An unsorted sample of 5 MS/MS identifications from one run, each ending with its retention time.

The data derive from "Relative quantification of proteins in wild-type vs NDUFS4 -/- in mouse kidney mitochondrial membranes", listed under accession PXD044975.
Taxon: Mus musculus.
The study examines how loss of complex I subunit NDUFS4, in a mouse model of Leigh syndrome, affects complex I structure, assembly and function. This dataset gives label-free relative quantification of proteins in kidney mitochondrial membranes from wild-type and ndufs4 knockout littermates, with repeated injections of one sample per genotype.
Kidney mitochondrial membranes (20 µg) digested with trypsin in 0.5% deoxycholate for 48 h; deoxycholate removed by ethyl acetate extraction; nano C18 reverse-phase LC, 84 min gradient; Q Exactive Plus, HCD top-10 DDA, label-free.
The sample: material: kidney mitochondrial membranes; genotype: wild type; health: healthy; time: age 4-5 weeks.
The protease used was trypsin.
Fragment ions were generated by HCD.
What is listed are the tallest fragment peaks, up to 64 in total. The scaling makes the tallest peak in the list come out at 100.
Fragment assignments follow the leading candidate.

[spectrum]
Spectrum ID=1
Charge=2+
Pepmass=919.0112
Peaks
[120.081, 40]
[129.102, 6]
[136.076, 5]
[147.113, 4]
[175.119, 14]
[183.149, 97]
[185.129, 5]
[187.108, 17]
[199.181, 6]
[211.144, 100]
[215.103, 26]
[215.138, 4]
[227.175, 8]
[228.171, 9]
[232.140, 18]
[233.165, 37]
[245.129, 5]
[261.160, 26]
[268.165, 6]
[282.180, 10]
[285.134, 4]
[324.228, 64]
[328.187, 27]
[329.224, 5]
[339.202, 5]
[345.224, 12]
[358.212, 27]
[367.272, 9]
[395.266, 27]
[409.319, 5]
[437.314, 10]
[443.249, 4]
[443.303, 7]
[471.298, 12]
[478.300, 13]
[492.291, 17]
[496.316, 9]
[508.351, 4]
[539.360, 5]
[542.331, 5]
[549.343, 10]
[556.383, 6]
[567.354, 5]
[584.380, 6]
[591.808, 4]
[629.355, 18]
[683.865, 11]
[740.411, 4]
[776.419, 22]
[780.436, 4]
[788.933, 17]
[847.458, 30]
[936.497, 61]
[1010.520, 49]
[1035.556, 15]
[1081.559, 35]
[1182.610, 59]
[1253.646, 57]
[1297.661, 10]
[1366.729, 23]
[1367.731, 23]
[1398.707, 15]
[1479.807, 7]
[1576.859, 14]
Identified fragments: 211.144: int(PL), 183.149: int(PL-CO), 324.228: int(PLL), 1182.610: y10, 1253.646: y11, 1010.520: y8, 120.081: imm F, 233.165: a2, 1081.559: y9, 847.458: y7, 395.266: int(PLLA), 358.212: b3, 261.160: b2, 1367.731: y12 isotope, 1366.729: y12, 776.419: y6, 232.140: y2, 629.355: y5, 492.291: y4, 788.933: y14 2+, 1576.859: y14, 175.119: y1, 345.224: y3, 471.298: b4, 683.865: y12 2+, 496.316: int(PLLAT), 227.175: int(LL), 443.303: a4, 1479.807: y13, 199.181: int(LL-CO), 584.380: b5, 556.383: a5, 245.129: int(FP), 136.076: imm Y, 185.129: int(LA), 567.354: int(PLLATA), 285.134: int(FH), 740.411: y13 2+, 591.808: y10 2+
Likeliest peptide: LFPLLATAYAFHFLGR
Confidence: 0.99
tR = 70.1 min

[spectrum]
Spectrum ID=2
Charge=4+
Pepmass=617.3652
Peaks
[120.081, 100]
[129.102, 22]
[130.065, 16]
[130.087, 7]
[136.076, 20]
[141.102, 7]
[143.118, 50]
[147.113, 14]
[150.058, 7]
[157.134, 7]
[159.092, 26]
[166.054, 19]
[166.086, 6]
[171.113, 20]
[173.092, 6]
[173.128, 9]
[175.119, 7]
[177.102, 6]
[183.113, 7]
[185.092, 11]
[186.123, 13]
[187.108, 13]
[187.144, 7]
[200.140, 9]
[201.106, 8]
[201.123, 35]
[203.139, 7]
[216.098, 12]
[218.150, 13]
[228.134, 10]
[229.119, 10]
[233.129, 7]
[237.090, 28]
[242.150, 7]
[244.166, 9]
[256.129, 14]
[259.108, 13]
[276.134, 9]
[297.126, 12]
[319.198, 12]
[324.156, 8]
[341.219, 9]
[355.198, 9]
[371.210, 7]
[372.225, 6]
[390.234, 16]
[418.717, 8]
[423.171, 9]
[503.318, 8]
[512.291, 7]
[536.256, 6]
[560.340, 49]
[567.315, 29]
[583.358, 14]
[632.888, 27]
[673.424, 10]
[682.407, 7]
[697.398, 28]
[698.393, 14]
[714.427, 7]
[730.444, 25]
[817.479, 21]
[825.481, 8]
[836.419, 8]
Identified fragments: 560.340: y6, 201.123: y2-NH3, 697.398: b7, 632.888: b13 2+, 730.444: y8, 129.102: y1-H2O, 817.479: y9, 390.234: y4, 256.129: b3, 583.358: b12 2+, 147.113: y1, 218.150: y2, 187.108: y4-NH3 2+, 216.098: int(TGG), 319.198: y3, 185.092: b2, 228.134: a3, 673.424: y7, 355.198: b4, 341.219: int(GLVA), 200.140: y2-H2O, 503.318: y5, 242.150: int(AAV), 130.087: y1-NH3, 372.225: y4-H2O
Likeliest peptide: [Acetyl]-AAAVRSVKGLVAVVTGGASGLGLATAK
Confidence: 0.99
tR = 65.4 min

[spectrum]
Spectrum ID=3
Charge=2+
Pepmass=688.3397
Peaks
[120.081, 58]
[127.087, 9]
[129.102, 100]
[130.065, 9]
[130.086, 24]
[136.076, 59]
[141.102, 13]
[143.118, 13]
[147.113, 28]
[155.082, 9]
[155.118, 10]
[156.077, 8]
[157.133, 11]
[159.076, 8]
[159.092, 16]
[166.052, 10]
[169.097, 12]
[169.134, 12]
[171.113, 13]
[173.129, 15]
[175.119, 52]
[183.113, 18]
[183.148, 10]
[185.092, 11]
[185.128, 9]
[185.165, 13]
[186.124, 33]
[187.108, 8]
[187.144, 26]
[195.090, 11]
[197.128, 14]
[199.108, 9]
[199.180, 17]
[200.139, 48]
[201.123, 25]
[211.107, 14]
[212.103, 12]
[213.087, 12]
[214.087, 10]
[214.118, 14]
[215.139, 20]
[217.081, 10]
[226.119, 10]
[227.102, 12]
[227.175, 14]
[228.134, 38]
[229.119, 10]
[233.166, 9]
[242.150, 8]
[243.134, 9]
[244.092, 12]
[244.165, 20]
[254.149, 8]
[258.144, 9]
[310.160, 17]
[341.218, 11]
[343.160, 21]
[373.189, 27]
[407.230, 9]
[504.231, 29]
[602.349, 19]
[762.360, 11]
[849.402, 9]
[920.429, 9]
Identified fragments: 129.102: y1-H2O, 136.076: imm Y, 200.139: a2, 228.134: b2, 147.113: y1, 130.086: y1-NH3, 343.160: b3, 244.165: y2, 211.107: b2-NH3, 762.360: y6, 849.402: y7, 407.230: y3, 920.429: y8
Likeliest peptide: NLDLASPEEYPK
Confidence: 0.99
tR = 35.8 min

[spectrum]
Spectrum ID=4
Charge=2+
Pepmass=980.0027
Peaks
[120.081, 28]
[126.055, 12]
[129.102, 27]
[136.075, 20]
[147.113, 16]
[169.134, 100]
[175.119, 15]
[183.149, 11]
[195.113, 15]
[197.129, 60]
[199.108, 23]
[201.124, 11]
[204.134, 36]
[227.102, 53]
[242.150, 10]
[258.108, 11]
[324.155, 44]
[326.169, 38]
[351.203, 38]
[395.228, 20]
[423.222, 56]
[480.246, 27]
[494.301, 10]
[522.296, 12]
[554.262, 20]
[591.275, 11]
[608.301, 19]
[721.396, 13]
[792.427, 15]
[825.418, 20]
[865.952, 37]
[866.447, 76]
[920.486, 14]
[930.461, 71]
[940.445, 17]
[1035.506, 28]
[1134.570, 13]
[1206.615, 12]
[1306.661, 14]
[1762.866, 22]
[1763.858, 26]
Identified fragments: 169.134: a2, 930.461: y17 2+, 197.129: b2, 423.222: b4, 227.102: int(PE), 324.155: int(PPE), 351.203: y3, 326.169: int(PEV), 204.134: y2, 1035.506: y9, 120.081: imm F, 129.102: y1-H2O, 480.246: y4, 1763.858: y16 isotope, 199.108: int(PE-CO), 1762.866: y16, 825.418: b8, 554.262: int(PPEVM), 395.228: a4, 608.301: y5, 147.113: y1, 792.427: y7, 195.113: int(PP), 920.486: y8, 1306.661: y12, 721.396: y6, 1134.570: y10, 522.296: b5, 591.275: y5-NH3, 258.108: int(QE), 242.150: int(LQ)
Likeliest peptide: VPPEVMTAVDQALQEFGK
Confidence: 0.99
tR = 68.9 min

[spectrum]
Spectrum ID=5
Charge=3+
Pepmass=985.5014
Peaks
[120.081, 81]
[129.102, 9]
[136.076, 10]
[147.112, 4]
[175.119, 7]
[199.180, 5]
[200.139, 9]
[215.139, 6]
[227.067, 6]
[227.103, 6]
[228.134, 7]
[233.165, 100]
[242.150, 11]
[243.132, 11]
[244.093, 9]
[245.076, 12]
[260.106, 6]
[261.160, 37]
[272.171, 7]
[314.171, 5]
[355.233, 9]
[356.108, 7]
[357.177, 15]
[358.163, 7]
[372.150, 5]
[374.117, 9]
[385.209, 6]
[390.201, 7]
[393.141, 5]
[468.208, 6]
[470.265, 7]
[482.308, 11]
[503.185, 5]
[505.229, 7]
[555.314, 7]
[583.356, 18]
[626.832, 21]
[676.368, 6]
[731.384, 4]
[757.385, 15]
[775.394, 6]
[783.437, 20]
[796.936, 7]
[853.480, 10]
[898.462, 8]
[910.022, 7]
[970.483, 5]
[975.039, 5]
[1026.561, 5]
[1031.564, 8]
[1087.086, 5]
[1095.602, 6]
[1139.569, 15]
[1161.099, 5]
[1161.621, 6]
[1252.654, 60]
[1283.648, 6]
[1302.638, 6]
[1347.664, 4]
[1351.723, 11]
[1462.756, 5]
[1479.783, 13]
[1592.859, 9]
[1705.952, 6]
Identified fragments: 233.165: a2, 120.081: imm F, 1252.654: y11, 261.160: b2, 626.832: y11 2+, 783.437: y7, 583.356: y5, 357.177: int(NEI), 1479.783: y13, 245.076: int(ED), 1351.723: y12, 243.132: int(LE), 482.308: y4, 242.150: int(IQ), 853.480: y15 2+, 200.139: int(QV-CO), 355.233: int(LIQ), 244.093: int(NE), 1592.859: y14, 374.117: int(EDE), 1031.564: y18 2+, 898.462: y8, 175.119: y1, 356.108: int(EDE-H2O), 272.171: y2, 390.201: b3, 228.134: int(QV), 796.936: y14 2+, 505.229: b4, 910.022: y16 2+, 358.163: int(LED), 676.368: y12 2+, 227.103: int(PE), 215.139: int(LE-CO), 227.067: int(ED-H2O), 1095.602: y19 2+, 1705.952: y15, 260.106: int(MQ), 1026.561: y9, 372.150: int(QNE), 1462.756: y13-NH3, 1087.086: y19-NH3 2+, 1347.664: y23 2+, 731.384: y13-H2O 2+
Likeliest peptide: FLEDEMQNEILIQVPEKDAETPLPR
Confidence: 0.99
tR = 54.3 min